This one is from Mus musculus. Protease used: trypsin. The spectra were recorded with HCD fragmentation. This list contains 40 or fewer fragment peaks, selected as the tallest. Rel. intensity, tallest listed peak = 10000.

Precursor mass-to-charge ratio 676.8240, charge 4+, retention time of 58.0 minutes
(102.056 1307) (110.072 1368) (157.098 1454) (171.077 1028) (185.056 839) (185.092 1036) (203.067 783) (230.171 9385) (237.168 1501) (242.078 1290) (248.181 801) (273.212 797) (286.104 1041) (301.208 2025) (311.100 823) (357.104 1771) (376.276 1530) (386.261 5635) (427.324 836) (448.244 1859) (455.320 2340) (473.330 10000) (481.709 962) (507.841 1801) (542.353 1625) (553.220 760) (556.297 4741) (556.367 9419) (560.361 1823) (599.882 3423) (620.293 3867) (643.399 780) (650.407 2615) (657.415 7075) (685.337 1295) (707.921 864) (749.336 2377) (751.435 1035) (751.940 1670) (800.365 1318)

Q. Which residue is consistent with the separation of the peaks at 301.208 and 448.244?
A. The spacing of 147.036 matches methionine (M) with oxidation, whose residue mass is 147.035.

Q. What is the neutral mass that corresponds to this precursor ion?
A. By the relation M = (m/z − 1.00728) × 4, M is 2703.267 Da.

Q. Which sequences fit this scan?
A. (+229.16)-AM(+15.99)GDEDS(+79.97)GDSDTSPK(+229.16)PSPK(+229.16), probability 0.98

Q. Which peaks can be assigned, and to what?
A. 473.330: y2; 556.367: y6^2; 230.171: tag ion; 657.415: y4; 556.297: b4-CH4SO; 620.293: b4; 599.882: y7^2; 650.407: y8^2; 749.336: b5; 455.320: y2-H2O; 301.208: b1; 448.244: b2; 560.361: y3; 507.841: y5^2; 751.940: y10^2 isotope; 542.353: y3-H2O; 376.276: y1; 237.168: y2^2; 157.098: internal SP-CO; 800.365: b6-CH4SO; 102.056: imm. E; 685.337: b5-CH4SO; 185.092: internal SP; 751.435: y10^2; 707.921: y9^2; 185.056: internal DS-H2O; 273.212: a1; 203.067: internal DS; 643.399: internal TSPK(+229.16)

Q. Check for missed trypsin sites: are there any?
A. None present.